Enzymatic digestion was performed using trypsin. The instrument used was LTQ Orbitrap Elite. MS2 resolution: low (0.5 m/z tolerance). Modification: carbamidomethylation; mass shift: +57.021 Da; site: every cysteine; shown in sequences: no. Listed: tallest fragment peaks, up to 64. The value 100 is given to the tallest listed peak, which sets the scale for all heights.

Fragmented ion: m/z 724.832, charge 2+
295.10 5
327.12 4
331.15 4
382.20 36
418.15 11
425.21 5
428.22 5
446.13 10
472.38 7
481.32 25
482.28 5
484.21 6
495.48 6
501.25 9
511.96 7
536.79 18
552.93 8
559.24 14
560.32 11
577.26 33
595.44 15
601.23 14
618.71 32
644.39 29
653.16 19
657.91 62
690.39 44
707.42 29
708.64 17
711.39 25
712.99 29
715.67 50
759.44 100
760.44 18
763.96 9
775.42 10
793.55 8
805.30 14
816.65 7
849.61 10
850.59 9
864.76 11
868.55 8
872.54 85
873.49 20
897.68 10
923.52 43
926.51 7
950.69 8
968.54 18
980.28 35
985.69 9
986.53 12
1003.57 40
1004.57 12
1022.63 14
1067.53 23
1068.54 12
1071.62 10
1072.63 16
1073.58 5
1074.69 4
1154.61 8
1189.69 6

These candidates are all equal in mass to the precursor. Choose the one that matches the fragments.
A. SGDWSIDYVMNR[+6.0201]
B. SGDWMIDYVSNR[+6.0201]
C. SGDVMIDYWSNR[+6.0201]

Best fit: B
The number of matched b and y ions is 7 for A, 17 for B and 7 for C.

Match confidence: 99%
Explained peaks: 295.10 y2, 382.20 y3, 481.32 y4, 644.39 y5, 759.44 y6, 872.54 y7, 1003.57 y8, 1189.69 y9, 595.44 y9++, 653.16 y10++, 446.13 b4, 577.26 b5, 690.39 b6, 805.30 b7, 968.54 b8, 1067.53 b9, 1154.61 b10, 986.53 y8-NH3, 428.22 b4-H2O, 559.24 b5-H2O, 418.15 a4, 715.67 p-H2O++, 482.28 y4 M+1, 760.44 y6 M+1, 873.49 y7 M+1, 1004.57 y8 M+1, 1068.54 b9 M+1